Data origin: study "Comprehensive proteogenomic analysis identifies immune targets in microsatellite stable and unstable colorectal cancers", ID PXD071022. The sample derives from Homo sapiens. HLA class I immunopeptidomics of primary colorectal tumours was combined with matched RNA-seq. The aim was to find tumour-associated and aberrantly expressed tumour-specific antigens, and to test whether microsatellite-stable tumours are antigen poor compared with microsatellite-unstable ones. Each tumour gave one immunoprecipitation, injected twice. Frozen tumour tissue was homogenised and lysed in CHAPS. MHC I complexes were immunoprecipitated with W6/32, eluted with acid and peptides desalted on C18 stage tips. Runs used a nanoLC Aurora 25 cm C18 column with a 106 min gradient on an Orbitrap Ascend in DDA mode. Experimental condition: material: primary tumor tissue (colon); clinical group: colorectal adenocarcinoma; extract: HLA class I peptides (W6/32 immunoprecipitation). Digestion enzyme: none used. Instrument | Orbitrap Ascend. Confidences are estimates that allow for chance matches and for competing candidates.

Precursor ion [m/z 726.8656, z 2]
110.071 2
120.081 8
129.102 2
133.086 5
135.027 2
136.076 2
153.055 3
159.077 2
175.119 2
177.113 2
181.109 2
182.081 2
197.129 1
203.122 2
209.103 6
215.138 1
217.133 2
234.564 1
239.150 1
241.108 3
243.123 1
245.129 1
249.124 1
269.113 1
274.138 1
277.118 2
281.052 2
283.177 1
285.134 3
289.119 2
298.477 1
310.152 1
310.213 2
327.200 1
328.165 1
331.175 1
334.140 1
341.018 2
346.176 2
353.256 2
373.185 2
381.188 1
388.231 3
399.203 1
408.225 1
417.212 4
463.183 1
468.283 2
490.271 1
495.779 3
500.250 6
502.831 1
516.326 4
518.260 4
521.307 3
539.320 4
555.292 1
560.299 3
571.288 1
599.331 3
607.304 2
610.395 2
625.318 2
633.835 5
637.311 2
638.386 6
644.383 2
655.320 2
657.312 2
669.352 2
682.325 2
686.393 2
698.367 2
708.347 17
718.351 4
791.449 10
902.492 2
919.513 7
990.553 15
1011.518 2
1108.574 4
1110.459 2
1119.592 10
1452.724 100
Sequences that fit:
1) DAFEAQFQKNVR (99%)
Modified residues: none; Formula: C64H97N19O20; Calculated monoisotopic mass: 1451.7157 Da; Bonds covered: 10 of 11; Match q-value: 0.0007; Protein: Mitotic checkpoint serine/threonine-protein kinase BUB1 (BUB1, O43683); Position in protein: 498-509; Organism: Homo sapiens; Residues whose order the peaks leave open: N10-V11
What each peak is: Imm-F = 120.081, a2 = 159.077, y1 = 175.119, b3 = 334.140, y3 = 388.231, b4 = 463.183, y8²⁺ = 495.779, y4 = 516.326, y9²⁺ = 560.299, y10-NH3²⁺ = 625.318, y10²⁺ = 633.835, y5 = 644.383, y11²⁺ = 669.352, parent-NH3²⁺ = 718.351, y6 = 791.449, y7-NH3 = 902.492, y7 = 919.513, y8 = 990.553, y9 = 1119.592, parent = 1452.724